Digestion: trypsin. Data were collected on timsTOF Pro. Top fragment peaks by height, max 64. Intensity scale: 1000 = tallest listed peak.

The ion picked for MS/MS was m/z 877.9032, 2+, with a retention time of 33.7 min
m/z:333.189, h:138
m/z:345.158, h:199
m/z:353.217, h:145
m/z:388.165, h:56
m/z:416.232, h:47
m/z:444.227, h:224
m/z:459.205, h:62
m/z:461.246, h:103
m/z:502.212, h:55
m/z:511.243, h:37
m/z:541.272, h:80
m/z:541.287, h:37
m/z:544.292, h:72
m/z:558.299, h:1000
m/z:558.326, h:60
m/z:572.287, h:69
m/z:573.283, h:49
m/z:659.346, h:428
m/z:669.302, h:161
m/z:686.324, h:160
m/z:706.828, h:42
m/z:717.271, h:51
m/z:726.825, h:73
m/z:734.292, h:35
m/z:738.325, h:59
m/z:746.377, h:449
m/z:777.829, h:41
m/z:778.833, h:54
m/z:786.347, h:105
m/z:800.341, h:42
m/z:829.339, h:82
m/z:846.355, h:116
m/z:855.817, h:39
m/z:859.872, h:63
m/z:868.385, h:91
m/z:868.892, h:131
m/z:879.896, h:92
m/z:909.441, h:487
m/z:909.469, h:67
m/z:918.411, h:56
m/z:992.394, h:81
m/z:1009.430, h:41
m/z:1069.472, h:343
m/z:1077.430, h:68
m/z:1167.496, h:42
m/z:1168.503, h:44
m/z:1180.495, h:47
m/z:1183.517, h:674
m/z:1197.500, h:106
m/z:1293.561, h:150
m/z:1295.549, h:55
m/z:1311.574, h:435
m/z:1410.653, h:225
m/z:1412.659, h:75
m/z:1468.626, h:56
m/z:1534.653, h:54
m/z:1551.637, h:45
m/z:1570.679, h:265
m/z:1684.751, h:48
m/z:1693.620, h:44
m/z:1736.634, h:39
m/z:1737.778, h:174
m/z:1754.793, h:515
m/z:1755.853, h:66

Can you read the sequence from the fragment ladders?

With m/z 877.9032 and charge 2+, the precursor has a neutral mass of 1753.792 Da.

The y ions, taken from the C-terminus, build up from water plus a proton (19.018):
y(n) 333.189: +314.171 = a gap that could be K + W
y(n) 461.246: +128.057 = Q
y(n) 558.299: +97.053 = P
y(n) 659.346: +101.047 = T
y(n) 746.377: +87.031 = S
y(n) 909.441: +163.064 = Y
y(n) 1069.472: +160.031 = C(+57.02)
y(n) 1183.517: +114.045 = N
y(n) 1311.574: +128.057 = Q
y(n) 1410.653: +99.079 = V
y(n) 1570.679: +160.026 = C(+57.02)
The whole peptide (MH+) lies 184.12 above the last y ion, matching a gap that could be A + L/I

The b-ion series, read from the N-terminus, with a start of 1.007 (one proton):
b(n) 345.158: +344.151 = a gap that this step does not resolve
b(n) 444.227: +99.069 = V
b(n) 572.287: +128.060 = Q
b(n) 686.324: +114.037 = N
b(n) 846.355: +160.031 = C(+57.02)
b(n) 1009.430: +163.075 = Y
b(n) 1197.500: +188.070 = a gap that could be G + M, or S + T

Combined: [184.12]C[Carbamidomethyl]VQNC[Carbamidomethyl]YSTPQ[314.171]. These steps give only the mass of each gap.

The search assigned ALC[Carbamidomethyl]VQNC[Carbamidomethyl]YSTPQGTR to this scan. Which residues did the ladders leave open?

AL weighs 184.121, for the gap of 184.12.
GTR weighs 314.170, for the gap of 314.171.
Total: 1753.788 Da calculated, 1753.792 Da from the precursor.

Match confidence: high
Peak identities: 558.30 y5 | 1183.52 y10 | 1754.79 precursor | 909.44 y8 | 746.38 y7 | 1311.57 y11 | 659.35 y6 | 1069.47 y9 | 1570.68 y13 | 1410.65 y12 | 444.23 b4 | 345.16 b3 | 669.30 b6-17 | 686.32 b6 | 1293.56 y11-18 | 333.19 y3 | 868.89 precursor-18^2 | 846.36 b7 | 1197.50 b10 | 461.25 y4 | 829.34 b7-17 | 992.39 b8-17 | 541.27 y5-17 | 544.29 a5 | 572.29 b5 | 388.17 int(C[Carbamidomethyl]VQ) | 416.23 a4 | 1009.43 b8